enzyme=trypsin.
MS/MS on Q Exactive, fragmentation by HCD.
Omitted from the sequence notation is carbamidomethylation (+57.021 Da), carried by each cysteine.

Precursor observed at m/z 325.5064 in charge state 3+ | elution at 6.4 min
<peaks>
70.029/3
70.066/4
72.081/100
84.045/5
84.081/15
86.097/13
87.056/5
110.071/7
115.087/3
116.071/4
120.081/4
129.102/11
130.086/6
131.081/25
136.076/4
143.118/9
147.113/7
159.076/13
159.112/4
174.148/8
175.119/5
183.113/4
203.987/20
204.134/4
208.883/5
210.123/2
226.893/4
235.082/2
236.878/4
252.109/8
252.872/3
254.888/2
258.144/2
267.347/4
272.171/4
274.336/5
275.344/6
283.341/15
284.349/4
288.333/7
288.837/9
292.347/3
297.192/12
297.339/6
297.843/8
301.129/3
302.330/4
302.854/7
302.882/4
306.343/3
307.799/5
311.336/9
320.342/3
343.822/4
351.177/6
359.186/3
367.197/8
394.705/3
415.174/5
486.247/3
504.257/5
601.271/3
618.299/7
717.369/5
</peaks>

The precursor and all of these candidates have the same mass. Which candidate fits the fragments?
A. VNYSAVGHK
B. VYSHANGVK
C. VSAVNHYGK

C. Counting the matched b and y ions gives 1 for A, 1 for B and 9 for C.

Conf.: 0.99
Explained peaks: imm V (72.081); imm K-NH3 (84.081); imm N (87.056); imm H (110.071); y1-H2O (129.102); y1-NH3 (130.086); imm Y (136.076); y1 (147.113); a2 (159.112); y2 (204.134); b3 (258.144); VNH internal (351.177); y6 2+ (359.186); y3 (367.197); y7 2+ (394.705); NHY internal (415.174); y4-H2O (486.247); y4 (504.257); y5-NH3 (601.271); y5 (618.299); y6 (717.369)